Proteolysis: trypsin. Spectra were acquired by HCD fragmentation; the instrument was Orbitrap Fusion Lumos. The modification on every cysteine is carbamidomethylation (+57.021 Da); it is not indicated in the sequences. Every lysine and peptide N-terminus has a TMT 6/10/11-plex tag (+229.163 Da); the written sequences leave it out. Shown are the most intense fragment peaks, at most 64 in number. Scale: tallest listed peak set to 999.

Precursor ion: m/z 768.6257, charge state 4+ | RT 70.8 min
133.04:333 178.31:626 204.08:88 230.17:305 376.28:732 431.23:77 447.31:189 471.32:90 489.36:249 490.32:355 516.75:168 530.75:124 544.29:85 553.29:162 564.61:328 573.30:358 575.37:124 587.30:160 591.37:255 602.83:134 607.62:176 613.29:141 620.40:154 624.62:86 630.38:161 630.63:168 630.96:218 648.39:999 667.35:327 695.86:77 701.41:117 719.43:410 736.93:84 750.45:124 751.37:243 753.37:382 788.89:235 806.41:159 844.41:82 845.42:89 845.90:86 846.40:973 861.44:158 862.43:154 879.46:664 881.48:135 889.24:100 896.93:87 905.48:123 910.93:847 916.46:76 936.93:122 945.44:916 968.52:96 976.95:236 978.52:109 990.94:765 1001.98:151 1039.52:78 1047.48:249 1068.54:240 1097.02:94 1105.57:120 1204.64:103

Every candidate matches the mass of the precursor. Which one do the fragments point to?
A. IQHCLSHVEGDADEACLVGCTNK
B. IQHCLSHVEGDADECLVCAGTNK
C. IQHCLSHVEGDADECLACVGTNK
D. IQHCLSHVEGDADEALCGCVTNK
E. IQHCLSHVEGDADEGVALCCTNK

Candidate B.

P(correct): 99%
Ions assigned: y1 = 376.28, y2 = 490.32, y3 = 591.37, y4 = 648.39, y5 = 719.43, y6 = 879.46, y7 = 978.52, b2 = 471.32, b5 = 881.48, b6 = 968.52, b7 = 1105.57, b7++ = 553.29, b8 = 1204.64, b8++ = 602.83, b9++ = 667.35, b10++ = 695.86, b11++ = 753.37, b12++ = 788.89, b13++ = 846.40, b13+++ = 564.61, b14++ = 910.93, b14+++ = 607.62, b15++ = 990.94, b16++ = 1047.48, b17++ = 1097.02, y4-H2O = 630.38, y5-H2O = 701.41, y6-H2O = 861.44, y6-NH3 = 862.43, y6-H2O++ = 431.23, b7-H2O++ = 544.29, Imm-C(cam) = 133.04, intact tag = 230.17